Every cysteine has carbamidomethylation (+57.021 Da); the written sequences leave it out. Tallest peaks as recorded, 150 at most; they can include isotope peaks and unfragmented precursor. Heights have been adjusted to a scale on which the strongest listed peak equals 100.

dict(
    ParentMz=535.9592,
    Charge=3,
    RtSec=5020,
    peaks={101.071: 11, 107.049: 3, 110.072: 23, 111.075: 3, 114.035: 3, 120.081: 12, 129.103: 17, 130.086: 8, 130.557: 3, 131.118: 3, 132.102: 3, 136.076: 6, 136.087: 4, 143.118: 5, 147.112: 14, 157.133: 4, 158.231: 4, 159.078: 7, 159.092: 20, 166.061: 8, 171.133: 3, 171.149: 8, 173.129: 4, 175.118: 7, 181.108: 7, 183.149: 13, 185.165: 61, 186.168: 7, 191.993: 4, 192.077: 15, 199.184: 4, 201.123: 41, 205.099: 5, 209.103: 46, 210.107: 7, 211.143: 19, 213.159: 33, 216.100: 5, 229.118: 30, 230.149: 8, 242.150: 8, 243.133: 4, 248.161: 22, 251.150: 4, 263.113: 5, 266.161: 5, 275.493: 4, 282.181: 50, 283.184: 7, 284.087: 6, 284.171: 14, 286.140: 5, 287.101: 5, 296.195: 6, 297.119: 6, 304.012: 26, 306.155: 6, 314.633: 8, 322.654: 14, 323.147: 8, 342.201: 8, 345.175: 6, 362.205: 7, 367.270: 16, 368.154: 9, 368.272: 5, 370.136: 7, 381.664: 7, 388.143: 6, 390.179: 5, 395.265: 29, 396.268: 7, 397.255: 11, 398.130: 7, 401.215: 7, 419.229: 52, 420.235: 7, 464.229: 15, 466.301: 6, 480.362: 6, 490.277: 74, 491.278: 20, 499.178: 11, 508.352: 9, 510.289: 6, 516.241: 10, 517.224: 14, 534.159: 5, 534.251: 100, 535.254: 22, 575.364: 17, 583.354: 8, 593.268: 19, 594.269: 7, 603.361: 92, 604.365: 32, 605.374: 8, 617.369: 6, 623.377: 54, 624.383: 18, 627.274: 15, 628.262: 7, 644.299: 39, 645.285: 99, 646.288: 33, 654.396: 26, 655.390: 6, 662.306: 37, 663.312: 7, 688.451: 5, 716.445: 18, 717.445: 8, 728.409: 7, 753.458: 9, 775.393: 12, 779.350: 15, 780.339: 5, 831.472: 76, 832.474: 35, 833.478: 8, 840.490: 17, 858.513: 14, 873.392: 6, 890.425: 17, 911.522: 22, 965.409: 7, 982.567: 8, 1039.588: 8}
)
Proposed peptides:
1. AHPLALLDIQN[Deamidated]GNTK | 0.99
Molecular formula: C70H116N20O23
Theoretical neutral mass: 1604.8522 Da
Precursor error: +2.2 ppm
Matched intensity: 67%
Backbone bonds with an ion: 12 of 14
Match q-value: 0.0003
Taxon: Helicobacter cinaedi
Measured neutral mass: 1604.856 Da
Marked peaks:
147.112	y1
248.161	y2
362.205	y3
419.229	y4
534.251	y5
662.306	y6
775.393	y7
890.425	y8
209.103	b2
306.155	b3
490.277	b5
603.361	b6
716.445	b7
831.472	b8
129.103	y1-H2O
130.086	y1-NH3
230.149	y2-H2O
345.175	y3-NH3
401.215	y4-H2O
516.241	y5-H2O
517.224	y5-NH3
644.299	y6-H2O
645.285	y6-NH3
322.654	y6-H2O++
323.147	y6-NH3++
873.392	y8-NH3
181.108	a2
575.364	a6
688.451	a7
183.149	internal-PL-CO
201.123	internal-LD-CO
211.143	internal-PL
216.100	internal-NT
229.118	internal-LD
242.150	internal-IQ
282.181	internal-PLA
287.101	internal-N[Deamidated]GN
342.201	internal-LLD
388.143	internal-N[Deamidated]GNT
395.265	internal-PLAL
508.352	internal-PLALL
623.377	internal-PLALLD
101.071	immonium Q
110.072	immonium H
111.075	immonium H isotope
210.107	b2 isotope
283.184	internal-PLA isotope
396.268	internal-PLAL isotope
420.235	y4 isotope
491.278	b5 isotope
535.254	y5 isotope
604.365	b6 isotope
624.383	internal-PLALLD isotope
646.288	y6-NH3 isotope
663.312	y6 isotope
717.445	b7 isotope
832.474	b8 isotope
833.478	b8 2nd isotope

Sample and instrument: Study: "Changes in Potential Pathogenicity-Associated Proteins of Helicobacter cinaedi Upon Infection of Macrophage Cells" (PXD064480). The sample is from Helicobacter cinaedi CCUG 18818 = ATCC BAA-847. Sample details: strain: ATCC BAA-847. Digestion protease: trypsin. Tandem mass spectra were obtained on Q Exactive HF.